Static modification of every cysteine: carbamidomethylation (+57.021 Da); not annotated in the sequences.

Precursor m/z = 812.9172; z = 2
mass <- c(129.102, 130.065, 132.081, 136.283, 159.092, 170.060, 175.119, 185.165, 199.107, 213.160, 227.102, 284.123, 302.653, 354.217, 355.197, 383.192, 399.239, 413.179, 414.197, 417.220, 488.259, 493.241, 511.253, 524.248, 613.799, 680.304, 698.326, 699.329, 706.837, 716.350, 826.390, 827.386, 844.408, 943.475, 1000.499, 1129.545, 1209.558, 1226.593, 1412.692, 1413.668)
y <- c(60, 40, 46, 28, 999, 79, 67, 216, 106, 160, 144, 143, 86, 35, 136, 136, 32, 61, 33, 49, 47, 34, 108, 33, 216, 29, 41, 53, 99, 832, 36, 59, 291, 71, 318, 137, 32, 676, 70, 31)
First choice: VIWPEGVQPMANQR
Probability correct: 0.99
Mods: none
Elemental formula: C72H113N21O20S
Calculated monoisotopic mass: 1623.8191 Da
Error: +0.4 ppm
Backbone bonds with an ion: 10 of 13
Organism: Echinococcus multilocularis
Peak identities: {"y1": 175.119, "y3": 417.220, "y4": 488.259, "y6": 716.350, "y7": 844.408, "y8": 943.475, "y9": 1000.499, "y10": 1129.545, "y11": 1226.593, "y11²⁺": 613.799, "y12²⁺": 706.837, "b2": 213.160, "b3": 399.239, "y6-NH3": 699.329, "y7-NH3": 827.386, "y7-NH3²⁺": 414.197, "y11-NH3": 1209.558, "y12-NH3²⁺": 698.326, "a2": 185.165, "int PE-CO": 199.107, "int PE": 227.102, "int PEG": 284.123, "int PEGV": 383.192, "int WPE": 413.179, "int PEGVQ": 511.253, "imm W": 159.092}

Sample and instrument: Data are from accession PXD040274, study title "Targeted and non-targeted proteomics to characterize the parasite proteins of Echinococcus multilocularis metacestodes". Species sampled: Echinococcus multilocularis. The proteins had been digested by trypsin. Frag. method: HCD.